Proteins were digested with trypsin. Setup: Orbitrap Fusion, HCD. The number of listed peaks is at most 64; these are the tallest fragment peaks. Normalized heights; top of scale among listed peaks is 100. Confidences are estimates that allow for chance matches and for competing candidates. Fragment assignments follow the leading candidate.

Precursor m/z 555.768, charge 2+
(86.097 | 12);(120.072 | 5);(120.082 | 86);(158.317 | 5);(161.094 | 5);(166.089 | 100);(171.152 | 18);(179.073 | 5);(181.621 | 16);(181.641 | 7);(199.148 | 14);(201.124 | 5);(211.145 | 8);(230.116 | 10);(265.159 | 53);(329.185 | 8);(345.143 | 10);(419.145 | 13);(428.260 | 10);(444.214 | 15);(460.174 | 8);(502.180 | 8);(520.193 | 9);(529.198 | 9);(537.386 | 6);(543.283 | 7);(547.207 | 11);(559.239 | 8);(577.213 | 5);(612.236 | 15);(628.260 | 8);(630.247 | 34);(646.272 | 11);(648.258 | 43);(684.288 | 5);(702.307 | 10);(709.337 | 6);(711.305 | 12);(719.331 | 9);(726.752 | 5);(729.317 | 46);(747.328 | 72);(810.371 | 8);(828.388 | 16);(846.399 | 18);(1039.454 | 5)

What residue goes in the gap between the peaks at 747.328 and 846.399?
The residue matching the gap of 99.071 is valine (V), residue mass 99.068.

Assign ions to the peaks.
y1 at 166.089 | y2 at 265.159 | b4 at 419.145 | b5 at 520.193 | b6 at 577.213 | b7 at 648.258 | b8 at 747.328 | b9 at 846.399 | b5-H2O at 502.180 | b7-H2O at 630.247 | b8-H2O at 729.317 | b9-H2O at 828.388 | a2 at 161.094 | a8 at 719.331 | internal-VV-CO at 171.152 | internal-VV at 199.148 | internal-TGA at 230.116 | internal-TGAV at 329.185 | internal-DTGA at 345.143 | imm. F at 120.082

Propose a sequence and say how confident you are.
TSDDTGAVVVF (confidence 99%)